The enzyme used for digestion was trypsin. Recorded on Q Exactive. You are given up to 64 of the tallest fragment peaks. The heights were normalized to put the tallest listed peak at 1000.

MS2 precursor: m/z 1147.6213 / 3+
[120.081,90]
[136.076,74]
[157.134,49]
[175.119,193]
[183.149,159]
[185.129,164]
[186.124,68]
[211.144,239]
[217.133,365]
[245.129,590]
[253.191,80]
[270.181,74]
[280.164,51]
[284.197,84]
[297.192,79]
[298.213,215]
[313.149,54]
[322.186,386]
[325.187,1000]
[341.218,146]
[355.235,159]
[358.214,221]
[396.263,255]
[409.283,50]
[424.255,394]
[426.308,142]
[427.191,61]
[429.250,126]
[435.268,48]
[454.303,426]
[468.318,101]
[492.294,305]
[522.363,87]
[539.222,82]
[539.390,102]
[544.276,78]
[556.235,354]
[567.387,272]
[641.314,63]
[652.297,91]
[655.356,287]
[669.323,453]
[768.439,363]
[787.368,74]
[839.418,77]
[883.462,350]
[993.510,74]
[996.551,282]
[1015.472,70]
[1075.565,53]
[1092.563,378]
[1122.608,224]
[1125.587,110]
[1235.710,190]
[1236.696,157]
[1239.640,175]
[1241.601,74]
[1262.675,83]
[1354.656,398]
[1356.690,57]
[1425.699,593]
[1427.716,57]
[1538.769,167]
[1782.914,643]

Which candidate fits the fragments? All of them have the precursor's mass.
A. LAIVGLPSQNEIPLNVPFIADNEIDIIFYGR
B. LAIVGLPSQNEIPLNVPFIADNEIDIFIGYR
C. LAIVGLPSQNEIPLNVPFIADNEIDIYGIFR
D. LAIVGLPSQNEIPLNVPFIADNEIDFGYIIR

LAIVGLPSQNEIPLNVPFIADNEIDIYGIFR (C). Count of matched b and y ions: 17 for A, 17 for B, 20 for C and 16 for D.

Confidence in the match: confident, 98%
Peak annotations: 325.187 internal PLN, 1782.914 y15, 1425.699 y12, 245.129 internal PF, 669.323 y11-17^2, 454.303 b5, 1354.656 y11, 424.255 internal PLNV, 322.186 y2, 217.133 internal PF-28, 768.439 y6, 556.235 internal PSQNE, 883.462 y7, 492.294 y4, 655.356 y5, 996.551 y8, 567.387 b6, 211.144 internal LP, 1122.608 b11, 358.214 internal PFI, 298.213 b3, 175.119 y1, 1235.710 b12, 1239.640 y10, 1538.769 y13, 185.129 b2, 183.149 internal LP-28, 341.218 internal AIVG, 426.308 a5, 429.250 internal PFIA, 1125.587 y9, 539.390 a6, 120.081 F immonium, 284.197 internal AIV, 544.276 internal PFIAD, 270.181 internal IVG, 136.076 Y immonium, 427.191 internal PSQN, 313.149 internal PSQ, 157.134 a2, 435.268 y3